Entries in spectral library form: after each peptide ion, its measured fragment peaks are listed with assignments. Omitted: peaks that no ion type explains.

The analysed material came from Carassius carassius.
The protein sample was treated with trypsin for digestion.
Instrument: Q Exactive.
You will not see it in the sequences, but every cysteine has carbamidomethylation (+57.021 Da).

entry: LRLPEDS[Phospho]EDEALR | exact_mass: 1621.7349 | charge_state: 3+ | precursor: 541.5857
# M/Z	Rel. Int. (%)	label
175.119	28	y1
253.165	32	b2-NH3
270.192	27	b2
288.203	15	y2
359.238	57	y3
383.276	40	b3
488.283	51	y4
603.309	100	y5
609.370	60	b5
916.407	15	y8-H3PO4
END
Probability: 99%

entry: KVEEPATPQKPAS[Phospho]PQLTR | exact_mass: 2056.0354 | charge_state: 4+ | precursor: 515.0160
# M/Z	Rel. Int. (%)	label
173.092	3	int AT
175.119	7	y1
226.118	17	int PQ
270.145	3	int PAT
276.165	3	y2
354.214	6	int PQK
378.200	3	b7++
389.250	13	y3
434.890	3	y11+++
486.259	33	b4
490.287	7	y9-H3PO4++
517.309	4	y4
539.276	7	y9++
583.312	3	b5
614.363	36	y5
629.841	3	b12-H2O++
653.363	4	y12-H3PO4++
654.344	40	b6
702.348	3	y12++
737.380	3	b7-H2O
755.391	4	b7
851.471	59	y8-H3PO4
949.448	15	y8
1204.677	100	y11-H3PO4
1302.653	24	y11
END
Probability: 99%

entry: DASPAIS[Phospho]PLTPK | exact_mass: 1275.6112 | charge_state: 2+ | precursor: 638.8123
# M/Z	Rel. Int. (%)	label
159.077	13	a2
169.098	7	int PA
185.092	4	int SP
187.071	21	b2
226.154	4	y2-H2O
238.118	5	int ASP-H2O
244.165	33	y2
246.107	2	a3
256.129	2	int ASP
274.102	9	b3
345.212	9	y3
496.793	4	y10-H3PO4++
555.349	16	y5
624.373	5	y6-H3PO4
737.458	23	y7-H3PO4
808.491	7	y8-H3PO4
905.547	71	y9-H3PO4
906.464	11	y8
985.514	29	y9-H2O
1003.525	100	y9
END
Probability: 99%

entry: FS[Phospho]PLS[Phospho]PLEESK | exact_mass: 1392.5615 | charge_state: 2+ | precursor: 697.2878
# M/Z	Rel. Int. (%)	label
216.134	3	y2-H2O
217.098	11	b2-H3PO4
234.145	27	y2
314.149	5	b3-H3PO4
315.073	13	b2
345.177	9	y3-H2O
363.188	12	y3
378.142	6	int S[Phospho]PL
386.196	5	y7-H3PO4++
427.234	3	b4-H3PO4
469.229	5	int PLEE
474.223	7	y4-H2O
492.227	13	y4
574.760	2	y10-H3PO4++
594.234	3	b5-H3PO4
605.314	7	y5
702.365	100	y6
771.389	47	y7-H3PO4
851.355	6	y7-H2O
869.367	25	y7
884.471	44	y8-H3PO4
933.405	3	b8-H3PO4
981.521	33	y9-H3PO4
982.453	12	y8
END
Probability: 99%